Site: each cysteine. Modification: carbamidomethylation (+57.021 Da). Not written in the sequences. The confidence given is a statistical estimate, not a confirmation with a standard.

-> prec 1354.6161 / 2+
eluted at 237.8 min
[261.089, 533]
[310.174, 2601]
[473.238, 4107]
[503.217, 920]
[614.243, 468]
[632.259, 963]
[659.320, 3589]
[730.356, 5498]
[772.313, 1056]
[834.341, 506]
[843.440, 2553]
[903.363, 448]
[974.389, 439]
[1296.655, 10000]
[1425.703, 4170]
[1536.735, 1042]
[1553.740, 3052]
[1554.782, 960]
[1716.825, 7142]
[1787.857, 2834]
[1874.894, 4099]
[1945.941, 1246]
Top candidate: EMIEEMASAYQEPEQVIAWYYK, 99%
Modified residues: none; Chemical formula: C123H178N26O39S2; Calculated monoisotopic mass: 2707.2186 Da; Matched intensity: 97%; Cleavages seen: 15 of 21; From protein: Trigger factor (tig, Q88KJ1); Species: Pseudomonas putida
Assigned peaks: 310.174 = y_2 | 473.238 = y_3 | 659.320 = y_4 | 730.356 = y_5 | 843.440 = y_6 | 1296.655 = y_10 | 1425.703 = y_11 | 1553.740 = y_12 | 1716.825 = y_13 | 1787.857 = y_14 | 1874.894 = y_15 | 1945.941 = y_16 | 261.089 = b_2 | 503.217 = b_4 | 632.259 = b_5 | 834.341 = b_7 | 1536.735 = y_12-NH3 | 614.243 = b_5-H2O | 903.363 = b_8-H2O | 974.389 = b_9-H2O

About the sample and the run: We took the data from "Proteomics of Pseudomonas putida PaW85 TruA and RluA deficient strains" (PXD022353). The sample is from Pseudomonas putida KT2440. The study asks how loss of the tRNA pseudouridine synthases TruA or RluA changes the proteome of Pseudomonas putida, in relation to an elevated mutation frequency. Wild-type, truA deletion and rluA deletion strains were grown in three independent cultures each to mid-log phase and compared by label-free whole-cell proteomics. Recorded for this sample: strain: PaW85 (KT2440 isogenic); material: whole cells; genotype: wild type; medium: M9 glucose + casamino acids; time: mid-log phase. Protease for the digest: trypsin. Instrument of acquisition: LTQ Orbitrap XL.